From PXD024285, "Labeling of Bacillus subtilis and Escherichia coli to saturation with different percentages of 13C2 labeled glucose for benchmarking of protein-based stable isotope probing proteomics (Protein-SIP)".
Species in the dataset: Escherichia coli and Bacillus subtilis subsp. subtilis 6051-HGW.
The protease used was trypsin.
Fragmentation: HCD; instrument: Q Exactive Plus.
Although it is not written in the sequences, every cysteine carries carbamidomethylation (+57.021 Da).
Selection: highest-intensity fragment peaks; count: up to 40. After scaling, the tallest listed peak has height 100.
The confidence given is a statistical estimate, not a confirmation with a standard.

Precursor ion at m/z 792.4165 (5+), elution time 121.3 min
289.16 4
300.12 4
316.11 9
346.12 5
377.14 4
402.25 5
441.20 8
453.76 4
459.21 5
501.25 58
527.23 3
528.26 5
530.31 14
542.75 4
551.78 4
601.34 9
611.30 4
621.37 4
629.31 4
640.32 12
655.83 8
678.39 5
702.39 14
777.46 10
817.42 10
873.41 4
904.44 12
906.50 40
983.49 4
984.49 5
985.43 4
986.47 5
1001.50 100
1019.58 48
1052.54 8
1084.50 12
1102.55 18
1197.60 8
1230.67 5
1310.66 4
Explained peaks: 289.16 = y2+, 402.25 = y3+, 530.31 = y4+, 601.34 = y5+, 702.39 = y6+, 817.42 = y7+, 904.44 = y8+, 1001.50 = y9+, 501.25 = y9++, 1102.55 = y10+, 551.78 = y10++, 621.37 = b6+, 678.39 = b7+, 777.46 = b8+, 906.50 = b9+, 453.76 = b9++, 1019.58 = b10+, 1230.67 = b12+, 983.49 = y9-H2O+, 984.49 = y9-NH3+, 300.12 = internal-PSD, 316.11 = internal-AED, 346.12 = internal-SEE, 459.21 = internal-ISEE, 527.23 = internal-PNPSM
Best match: VTGHLLGVEIPNPSMISEEVIIVAEDLTPSDTAQLNR
Probability: 90%
Formula: C172H285N45O59S
Theoretical neutral mass: 3957.0405 Da
Backbone bonds with an ion: 15 of 36
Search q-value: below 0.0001
Source protein: Phosphoenolpyruvate-protein phosphotransferase (ptsI, P08838)
Taxon: Bacillus subtilis